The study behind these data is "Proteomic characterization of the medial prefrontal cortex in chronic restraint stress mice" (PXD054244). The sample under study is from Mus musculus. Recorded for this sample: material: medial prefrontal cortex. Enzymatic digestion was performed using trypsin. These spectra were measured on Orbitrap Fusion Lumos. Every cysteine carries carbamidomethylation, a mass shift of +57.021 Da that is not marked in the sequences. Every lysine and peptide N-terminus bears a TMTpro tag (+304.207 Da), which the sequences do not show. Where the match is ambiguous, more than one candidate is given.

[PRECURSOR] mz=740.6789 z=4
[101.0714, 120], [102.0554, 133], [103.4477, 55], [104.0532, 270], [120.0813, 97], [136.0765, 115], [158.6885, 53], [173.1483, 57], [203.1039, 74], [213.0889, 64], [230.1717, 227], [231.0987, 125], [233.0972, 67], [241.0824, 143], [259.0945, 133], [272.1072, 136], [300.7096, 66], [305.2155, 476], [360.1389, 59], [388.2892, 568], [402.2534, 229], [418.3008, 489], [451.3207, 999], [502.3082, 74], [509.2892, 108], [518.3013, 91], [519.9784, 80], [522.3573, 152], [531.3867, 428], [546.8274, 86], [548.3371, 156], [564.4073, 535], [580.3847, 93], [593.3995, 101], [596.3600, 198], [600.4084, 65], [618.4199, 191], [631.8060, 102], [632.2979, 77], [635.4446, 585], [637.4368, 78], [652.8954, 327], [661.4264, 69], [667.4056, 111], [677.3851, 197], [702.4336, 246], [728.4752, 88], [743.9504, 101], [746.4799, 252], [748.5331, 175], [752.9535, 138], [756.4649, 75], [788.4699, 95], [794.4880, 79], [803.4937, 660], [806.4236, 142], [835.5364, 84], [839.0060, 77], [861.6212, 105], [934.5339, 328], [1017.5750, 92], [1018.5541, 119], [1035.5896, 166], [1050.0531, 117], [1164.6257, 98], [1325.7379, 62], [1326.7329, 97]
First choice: LLSQGMTEEEEDKLLALK
Confidence: 99%
Modifications: only the fixed ones
Formula: C112[13C]21H226N24[15N]6O41S
Calculated mass: 2958.6769 Da
Share of listed intensity explained: 64%
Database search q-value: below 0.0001
From protein: Phosphoinositide 3-kinase regulatory subunit 4 (Pik3r4, Q8VD65)
Position in protein: 774-791
Measured neutral mass: 2958.686 Da
Order taken from the database: E9-K13
Fragment ions: 451.32 y1, 803.49 b5, 635.44 y3, 564.41 y2, 418.30 b1, 305.22 intact tag, 531.39 b2, 934.53 b6, 104.05 Imm-M, 746.48 b4, 677.39 internal EDK, 618.42 b3, 748.53 y4, 1035.59 b7, 548.34 internal DK, 241.08 internal EE-18, 806.42 internal EEDK, 259.09 internal EE, 102.06 Imm-E, 231.10 internal TE, 101.07 Imm-Q, 1018.55 b7-17, 1050.05 b13^2, 861.62 y5, 1164.63 b8, 1017.58 b7-18, 728.48 b4-18, 203.10 internal TE-28, 661.43 internal DKL, 233.10 internal MT, 600.41 b3-18, 213.09 internal TE-18